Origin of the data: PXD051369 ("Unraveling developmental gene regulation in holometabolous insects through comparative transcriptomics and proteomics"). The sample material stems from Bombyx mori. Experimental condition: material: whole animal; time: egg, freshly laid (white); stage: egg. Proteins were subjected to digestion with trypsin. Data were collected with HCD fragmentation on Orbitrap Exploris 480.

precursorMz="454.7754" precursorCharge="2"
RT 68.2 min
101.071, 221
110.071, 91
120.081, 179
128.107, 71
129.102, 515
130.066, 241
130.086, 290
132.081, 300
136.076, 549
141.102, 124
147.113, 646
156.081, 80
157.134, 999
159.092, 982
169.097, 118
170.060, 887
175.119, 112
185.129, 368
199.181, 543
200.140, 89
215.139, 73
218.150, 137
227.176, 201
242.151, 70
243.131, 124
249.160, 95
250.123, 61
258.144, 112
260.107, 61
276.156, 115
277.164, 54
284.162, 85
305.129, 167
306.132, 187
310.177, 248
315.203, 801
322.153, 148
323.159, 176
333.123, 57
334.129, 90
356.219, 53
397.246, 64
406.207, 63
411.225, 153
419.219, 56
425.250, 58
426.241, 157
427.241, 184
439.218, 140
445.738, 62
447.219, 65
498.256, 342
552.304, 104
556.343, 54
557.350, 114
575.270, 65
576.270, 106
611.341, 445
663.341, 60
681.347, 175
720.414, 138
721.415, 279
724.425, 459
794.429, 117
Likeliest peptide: ALILSTYK 99%
Monoisotopic mass: 907.5379 Da
Precursor mass error: -1.8 ppm
Share of listed intensity explained: 36%
Backbone bonds with an ion: 6 of 7
Source protein: Acyl-coenzyme A oxidase (A0A8R2AQ65)
Residues: 532-539
Organism: Bombyx mori
Measured neutral mass: 907.536 Da
Peak labels:
101.071, 221 (unassigned)
110.071, 91 (unassigned)
120.081, 179 (unassigned)
128.107, 71 (unassigned)
129.102, 515 (y1-H2O)
130.066, 241 (unassigned)
130.086, 290 (y1-NH3)
132.081, 300 (unassigned)
136.076, 549 (imm(Y))
141.102, 124 (unassigned)
147.113, 646 (y1)
156.081, 80 (unassigned)
157.134, 999 (a2)
159.092, 982 (unassigned)
169.097, 118 (unassigned)
170.060, 887 (unassigned)
175.119, 112 (unassigned)
185.129, 368 (b2)
199.181, 543 (unassigned)
200.140, 89 (unassigned)
215.139, 73 (unassigned)
218.150, 137 (unassigned)
227.176, 201 (unassigned)
242.151, 70 (unassigned)
243.131, 124 (unassigned)
249.160, 95 (unassigned)
250.123, 61 (unassigned)
258.144, 112 (unassigned)
260.107, 61 (unassigned)
276.156, 115 (unassigned)
277.164, 54 (unassigned)
284.162, 85 (unassigned)
305.129, 167 (unassigned)
306.132, 187 (unassigned)
310.177, 248 (y2)
315.203, 801 (unassigned)
322.153, 148 (unassigned)
323.159, 176 (unassigned)
333.123, 57 (unassigned)
334.129, 90 (unassigned)
356.219, 53 (unassigned)
397.246, 64 (unassigned)
406.207, 63 (unassigned)
411.225, 153 (y3)
419.219, 56 (unassigned)
425.250, 58 (unassigned)
426.241, 157 (unassigned)
427.241, 184 (unassigned)
439.218, 140 (unassigned)
445.738, 62 (unassigned)
447.219, 65 (unassigned)
498.256, 342 (y4)
552.304, 104 (unassigned)
556.343, 54 (unassigned)
557.350, 114 (unassigned)
575.270, 65 (unassigned)
576.270, 106 (unassigned)
611.341, 445 (y5)
663.341, 60 (unassigned)
681.347, 175 (unassigned)
720.414, 138 (unassigned)
721.415, 279 (unassigned)
724.425, 459 (y6)
794.429, 117 (unassigned)